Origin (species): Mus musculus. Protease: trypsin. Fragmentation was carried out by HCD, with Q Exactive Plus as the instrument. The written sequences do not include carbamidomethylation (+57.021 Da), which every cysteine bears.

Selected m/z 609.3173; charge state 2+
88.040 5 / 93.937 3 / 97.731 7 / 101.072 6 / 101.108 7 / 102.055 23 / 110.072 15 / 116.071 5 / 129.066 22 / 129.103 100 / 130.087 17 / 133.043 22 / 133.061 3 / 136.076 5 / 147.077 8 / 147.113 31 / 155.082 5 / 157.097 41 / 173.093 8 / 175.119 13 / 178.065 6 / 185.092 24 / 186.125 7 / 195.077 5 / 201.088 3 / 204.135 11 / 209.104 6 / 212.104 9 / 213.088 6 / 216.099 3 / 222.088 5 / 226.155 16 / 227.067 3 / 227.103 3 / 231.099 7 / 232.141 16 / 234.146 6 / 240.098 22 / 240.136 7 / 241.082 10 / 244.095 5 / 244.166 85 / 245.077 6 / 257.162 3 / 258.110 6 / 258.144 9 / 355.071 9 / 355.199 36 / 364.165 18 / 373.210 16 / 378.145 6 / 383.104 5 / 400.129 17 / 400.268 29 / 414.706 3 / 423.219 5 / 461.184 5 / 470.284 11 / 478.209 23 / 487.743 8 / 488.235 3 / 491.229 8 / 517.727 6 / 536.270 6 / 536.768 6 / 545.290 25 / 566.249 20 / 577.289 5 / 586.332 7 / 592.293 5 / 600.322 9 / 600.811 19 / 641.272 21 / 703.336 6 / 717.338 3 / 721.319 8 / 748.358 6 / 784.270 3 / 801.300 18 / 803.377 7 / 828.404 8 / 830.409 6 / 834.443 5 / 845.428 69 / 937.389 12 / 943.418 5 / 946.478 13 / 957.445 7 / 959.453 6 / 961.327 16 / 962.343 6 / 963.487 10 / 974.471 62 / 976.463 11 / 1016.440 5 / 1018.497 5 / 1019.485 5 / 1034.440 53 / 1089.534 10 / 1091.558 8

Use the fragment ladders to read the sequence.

Precursor (2+) at m/z 609.3173: neutral mass 1216.620 Da.

y ladder as read from the C-terminus, with water plus a proton (19.018) as the base:
y1 147.113: +128.095 = K
y2 244.166: +97.053 = P
y3 373.210: +129.044 = E
y4 488.235: +115.025 = D
y6 748.358: +260.123 = a mass that would fit L/I + M(+15.99), or P + Y
y8 1018.497: +270.139 = a mass that would fit N + R
y9 1089.534: +71.037 = A
Last y ion to MH+: 128.09 = K

The b series goes from the N-terminus, and its starting value is a proton (1.007):
b? 470.284: +469.277 = an unread stretch
b? 845.428: +375.144 = an unread stretch
b? 974.471: +129.043 = E
Step from the final b ion to the whole peptide (MH+ - H2O): 225.15 = a mass that would fit K + P

Sequence with mass gaps: KA[gap 270.139][gap 260.123]DEPK.

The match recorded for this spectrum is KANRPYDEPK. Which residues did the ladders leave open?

NR accounts for the 270.139 gap (calc. 270.144).
PY accounts for the 260.123 gap (calc. 260.116).
The whole peptide comes to 1216.620 Da, against 1216.620 measured.

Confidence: 0.99
What each peak is: 88.04 immonium D, 101.11 a1, 102.06 immonium E, 129.10 y1-18, 130.09 y1-17, 136.08 immonium Y, 147.11 y1, 226.16 y2-18, 244.17 y2, 355.20 y3-18, 373.21 y3, 414.71 b7-17^2, 423.22 b7^2, 470.28 b4, 487.74 b8^2, 488.24 y4, 536.27 b9^2, 536.77 b9^2 13C, 600.81 prec-17^2, 748.36 y6, 828.40 b7-17, 845.43 b7, 946.48 a8, 957.45 b8-17, 974.47 b8, 1018.50 y8, 1089.53 y9